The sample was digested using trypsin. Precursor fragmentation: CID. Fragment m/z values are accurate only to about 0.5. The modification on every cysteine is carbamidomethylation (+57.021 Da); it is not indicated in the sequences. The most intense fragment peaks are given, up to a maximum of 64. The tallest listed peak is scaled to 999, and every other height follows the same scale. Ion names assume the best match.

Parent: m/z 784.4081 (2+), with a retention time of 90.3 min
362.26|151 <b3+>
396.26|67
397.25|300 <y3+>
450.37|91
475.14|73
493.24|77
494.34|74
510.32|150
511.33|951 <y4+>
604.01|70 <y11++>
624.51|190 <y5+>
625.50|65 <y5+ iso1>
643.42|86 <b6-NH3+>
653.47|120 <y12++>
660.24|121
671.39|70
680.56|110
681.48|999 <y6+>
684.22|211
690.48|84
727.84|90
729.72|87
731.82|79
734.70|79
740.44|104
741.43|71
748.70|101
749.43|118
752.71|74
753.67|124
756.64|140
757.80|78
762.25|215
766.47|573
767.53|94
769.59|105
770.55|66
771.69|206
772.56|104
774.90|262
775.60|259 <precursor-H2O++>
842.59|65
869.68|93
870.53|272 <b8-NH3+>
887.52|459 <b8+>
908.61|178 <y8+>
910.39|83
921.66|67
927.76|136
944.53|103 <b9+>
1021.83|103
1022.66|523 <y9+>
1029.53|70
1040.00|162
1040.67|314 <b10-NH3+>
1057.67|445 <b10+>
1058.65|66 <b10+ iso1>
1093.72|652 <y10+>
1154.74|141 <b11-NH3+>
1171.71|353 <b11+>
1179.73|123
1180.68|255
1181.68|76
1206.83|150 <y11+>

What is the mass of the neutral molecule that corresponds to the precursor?
The m/z less the proton mass (1.00728), all multiplied by 2, is 1566.802 Da.

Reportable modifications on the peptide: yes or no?
Yes, specifically a heavy SILAC label on R14.

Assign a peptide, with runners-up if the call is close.
FDVIANQVGINPDR(+10.01)
Estimated probability: 99%

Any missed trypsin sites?
It has none.

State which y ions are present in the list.
y3, y4, y5, y6, y8, y9, y10, y11 and y12.

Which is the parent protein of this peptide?
Amino acid ABC transporter, amino acid-binding protein (NWMN_2313, A0A0H3KAB2), residues 93 to 106.

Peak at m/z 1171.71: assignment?
m/z 1171.71 is labelled b11+, which refers to the first 11 residues (FDVIANQVGIN), charge 1+.